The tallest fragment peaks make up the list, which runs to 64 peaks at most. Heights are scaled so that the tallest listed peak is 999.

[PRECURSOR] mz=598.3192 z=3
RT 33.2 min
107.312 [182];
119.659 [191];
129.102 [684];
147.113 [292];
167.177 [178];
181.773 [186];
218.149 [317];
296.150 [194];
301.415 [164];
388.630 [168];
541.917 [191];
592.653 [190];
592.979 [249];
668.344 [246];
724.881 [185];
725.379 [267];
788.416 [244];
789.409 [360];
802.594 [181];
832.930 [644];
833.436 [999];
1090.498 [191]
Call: KSELDAYLQRLEEAK, 0.90
PTMs: none | Chemical formula: C78H129N21O27 | Mass error: -0.5 ppm | Share of listed intensity explained: 68% | Bond coverage: 6 of 14 | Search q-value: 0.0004 | Taxon: Eubacterium maltosivorans | Precursor neutral mass: 1791.936 Da
Matched peaks:
107.312 [182] [?];
119.659 [191] [?];
129.102 [684] [y1-H2O+];
147.113 [292] [y1+];
167.177 [178] [?];
181.773 [186] [?];
218.149 [317] [y2+];
296.150 [194] [?];
301.415 [164] [?];
388.630 [168] [?];
541.917 [191] [?];
592.653 [190] [prec-NH3+++];
592.979 [249] [?];
668.344 [246] [y11++];
724.881 [185] [y12++];
725.379 [267] [y12++ M+1];
788.416 [244] [b13++];
789.409 [360] [y13++];
802.594 [181] [?];
832.930 [644] [y14++];
833.436 [999] [y14++ M+1];
1090.498 [191] [?]

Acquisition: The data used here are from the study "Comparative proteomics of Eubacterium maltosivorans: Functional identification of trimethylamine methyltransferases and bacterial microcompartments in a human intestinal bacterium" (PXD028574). The origin of the sample is Eubacterium maltosivorans. Experimental condition: material: cells; medium: basal medium with 2.5 g/L peptone and 2.5 g/L yeast extract; treatment: betaine; dose: 20 mM; time: late exponential phase. Protease used: trypsin. The instrument in this experiment was Orbitrap Exploris 480; ions were fragmented by HCD.